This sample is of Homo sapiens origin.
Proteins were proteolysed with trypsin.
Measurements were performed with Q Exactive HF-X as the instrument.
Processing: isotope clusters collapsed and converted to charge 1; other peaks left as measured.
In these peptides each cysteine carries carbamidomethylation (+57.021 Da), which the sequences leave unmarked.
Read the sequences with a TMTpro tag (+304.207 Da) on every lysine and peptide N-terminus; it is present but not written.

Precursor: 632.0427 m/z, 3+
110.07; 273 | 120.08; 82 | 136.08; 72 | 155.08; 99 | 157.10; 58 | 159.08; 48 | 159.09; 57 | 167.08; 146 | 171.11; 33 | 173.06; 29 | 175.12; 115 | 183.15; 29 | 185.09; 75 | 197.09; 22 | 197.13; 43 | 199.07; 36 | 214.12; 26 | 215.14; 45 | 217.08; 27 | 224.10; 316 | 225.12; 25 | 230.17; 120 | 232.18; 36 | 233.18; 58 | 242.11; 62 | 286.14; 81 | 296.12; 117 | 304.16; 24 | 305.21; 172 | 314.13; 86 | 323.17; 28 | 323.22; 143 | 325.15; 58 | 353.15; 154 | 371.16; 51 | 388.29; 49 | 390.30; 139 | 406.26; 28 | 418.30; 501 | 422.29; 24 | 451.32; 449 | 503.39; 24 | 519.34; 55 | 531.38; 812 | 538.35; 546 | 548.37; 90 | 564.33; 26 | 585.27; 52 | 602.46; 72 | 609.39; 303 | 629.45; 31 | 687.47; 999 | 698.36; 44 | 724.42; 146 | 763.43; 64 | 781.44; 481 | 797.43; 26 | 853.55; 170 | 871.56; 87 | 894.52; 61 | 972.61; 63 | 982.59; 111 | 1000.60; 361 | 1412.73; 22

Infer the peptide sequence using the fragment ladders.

The neutral mass calculated from the precursor m/z 632.0427 and charge 3+ is 1893.106 Da.

y series from the C-terminal end, starting value H2O + H+ (19.018):
y1 451.32: +432.30 = K(+304.21)
y2 538.35: +87.03 = S
y3 609.39: +71.04 = A
y4 724.42: +115.03 = D
y5 781.44: +57.02 = G
y6 894.52: +113.08 = L/I
Final y -> MH+: 999.59 = a stretch of undetermined residues

b series read N-terminus first; origin at a proton (1.007):
b1 418.30: +417.29 = L/I with the terminal +304.21
b2 531.38: +113.08 = L/I
b 687.47: +156.09 = possibly R, or G + V (order not shown)
b 871.56: +184.09 = possibly P + S (order not shown)
b 1000.60: +129.04 = E

These singly charged ions give only part of the sequence: LL(156.09 Da)(184.09 Da)ELGDASK. L stands for leucine or isoleucine, which have the same mass.

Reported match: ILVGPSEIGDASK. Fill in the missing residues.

The gap of 156.09 is VG, calculated 156.090.
The gap of 184.09 is PS, calculated 184.085.
The whole peptide comes to 1893.107 Da, against 1893.106 measured.

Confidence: 99%
Annotation: y1 = 451.32; y2 = 538.35; y3 = 609.39; y4 = 724.42; y5 = 781.44; y6 = 894.52; b1 = 418.30; b2 = 531.38; b4 = 687.47; b6 = 871.56; b7 = 1000.60; y5-H2O = 763.43; b6-H2O = 853.55; b7-H2O = 982.59; a1 = 390.30; a2 = 503.39; a3 = 602.46; a7 = 972.61; int. GP = 155.08; int. VG = 157.10; int. AS = 159.08; int. PS-H2O = 167.08; int. IG = 171.11; int. GD = 173.06; int. PS = 185.09; int. SE-H2O = 199.07; int. SE = 217.08; int. GPS-H2O = 224.10; int. GPS = 242.11; int. IGD = 286.14; int. PSE-H2O = 296.12; int. PSE = 314.13; int. GPSE = 371.16; intact tag = 305.21